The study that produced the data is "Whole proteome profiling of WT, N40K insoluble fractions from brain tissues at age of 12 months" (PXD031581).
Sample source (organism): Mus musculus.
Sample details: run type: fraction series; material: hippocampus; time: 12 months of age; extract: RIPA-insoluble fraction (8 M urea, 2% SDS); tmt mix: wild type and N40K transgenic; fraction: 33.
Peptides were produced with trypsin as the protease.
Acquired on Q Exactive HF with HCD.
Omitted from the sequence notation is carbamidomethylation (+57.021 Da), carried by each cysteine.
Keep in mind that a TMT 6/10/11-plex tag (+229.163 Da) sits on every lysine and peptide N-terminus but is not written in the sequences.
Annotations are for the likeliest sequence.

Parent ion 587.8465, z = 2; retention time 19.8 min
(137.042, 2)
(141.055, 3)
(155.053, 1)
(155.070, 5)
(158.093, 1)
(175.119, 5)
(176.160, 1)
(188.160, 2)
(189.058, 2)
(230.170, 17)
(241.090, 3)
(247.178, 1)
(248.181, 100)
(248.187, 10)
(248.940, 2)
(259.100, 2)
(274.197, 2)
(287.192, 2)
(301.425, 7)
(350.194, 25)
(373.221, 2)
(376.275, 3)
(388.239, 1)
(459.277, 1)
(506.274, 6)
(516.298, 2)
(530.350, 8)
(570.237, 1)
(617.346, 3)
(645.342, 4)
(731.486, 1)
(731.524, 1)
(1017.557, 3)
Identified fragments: intact tag 230.170, b1+ 287.192, y5-NH3++ 350.194, y1+ 376.275, b2+ 388.239, b3+ 459.277, b4+ 516.298, y3+ 530.350, a5+ 617.346, b5+ 645.342
Best match: GTAGEPGK (prob. 99%)
PTMs: only the fixed ones | Molecular formula: C45[13C]8H89N11[15N]2O16 | Monoisotopic mass: 1173.6759 Da | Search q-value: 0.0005 | Protein match: Collagen alpha-1(I) chain (Col1a1, P11087)